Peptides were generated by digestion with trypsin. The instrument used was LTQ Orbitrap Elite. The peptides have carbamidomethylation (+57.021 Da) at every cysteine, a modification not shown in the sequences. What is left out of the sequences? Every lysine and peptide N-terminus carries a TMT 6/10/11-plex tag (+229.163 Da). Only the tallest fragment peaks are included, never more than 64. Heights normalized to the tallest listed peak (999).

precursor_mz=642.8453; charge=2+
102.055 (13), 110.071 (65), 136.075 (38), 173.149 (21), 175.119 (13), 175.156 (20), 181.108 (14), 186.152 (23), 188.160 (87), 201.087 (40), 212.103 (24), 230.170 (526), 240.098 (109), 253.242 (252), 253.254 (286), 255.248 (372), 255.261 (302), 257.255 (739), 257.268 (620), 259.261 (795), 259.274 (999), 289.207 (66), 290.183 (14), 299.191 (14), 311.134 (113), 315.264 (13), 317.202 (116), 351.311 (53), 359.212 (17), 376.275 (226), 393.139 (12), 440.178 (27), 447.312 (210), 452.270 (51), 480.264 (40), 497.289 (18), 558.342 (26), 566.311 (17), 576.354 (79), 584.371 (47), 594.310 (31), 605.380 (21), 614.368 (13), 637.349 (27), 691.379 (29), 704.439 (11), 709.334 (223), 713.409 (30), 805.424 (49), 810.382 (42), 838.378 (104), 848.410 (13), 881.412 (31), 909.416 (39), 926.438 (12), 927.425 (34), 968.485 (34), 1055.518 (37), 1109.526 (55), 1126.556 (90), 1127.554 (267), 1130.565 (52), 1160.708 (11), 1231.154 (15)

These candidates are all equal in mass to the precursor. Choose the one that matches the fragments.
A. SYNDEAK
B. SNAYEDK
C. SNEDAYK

A, SYNDEAK. Matched b and y ion counts: 12 for A, 4 for B and 4 for C.

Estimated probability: 99%
Fragment matches: 102.055 [immonium E]; 136.075 [immonium Y]; 230.170 [whole tag]; 289.207 [a(1)]; 317.202 [b(1)]; 376.275 [y(1)]; 447.312 [y(2)]; 452.270 [a(2)]; 480.264 [b(2)]; 558.342 [y(3)-H2O]; 566.311 [a(3)]; 576.354 [y(3)]; 594.310 [b(3)]; 691.379 [y(4)]; 709.334 [b(4)]; 805.424 [y(5)]; 810.382 [a(5)]; 838.378 [b(5)]; 909.416 [b(6)]; 968.485 [y(6)]